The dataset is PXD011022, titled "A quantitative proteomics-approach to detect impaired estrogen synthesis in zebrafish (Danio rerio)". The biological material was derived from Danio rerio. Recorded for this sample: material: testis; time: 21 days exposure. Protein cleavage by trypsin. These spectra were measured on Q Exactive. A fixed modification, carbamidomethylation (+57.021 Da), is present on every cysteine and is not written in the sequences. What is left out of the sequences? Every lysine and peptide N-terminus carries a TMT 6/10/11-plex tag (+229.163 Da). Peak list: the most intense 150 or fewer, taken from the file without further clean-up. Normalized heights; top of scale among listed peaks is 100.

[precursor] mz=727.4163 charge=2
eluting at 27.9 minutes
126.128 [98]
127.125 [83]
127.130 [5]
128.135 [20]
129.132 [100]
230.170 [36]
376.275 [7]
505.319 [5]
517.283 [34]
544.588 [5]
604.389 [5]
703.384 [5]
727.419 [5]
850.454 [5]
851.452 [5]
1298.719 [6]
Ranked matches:
* ATDVSFVEK: 99%
Modified residues: only the fixed ones | Elemental formula: C60[13C]8H110N12[15N]2O20 | Calculated mass: 1452.8230 Da | Precursor mass error: -3.4 ppm | Explained intensity: 98% | Cleavages seen: 5 of 8
Matched peaks:
376.28 y_1
505.32 y_2
604.39 y_3
517.28 b_3
703.38 b_5
850.45 b_6
727.42 p++
230.17 tag ion
126.13 tag reporter
127.13 tag reporter
127.13 tag reporter
128.14 tag reporter
129.13 tag reporter
851.45 b_6 M+1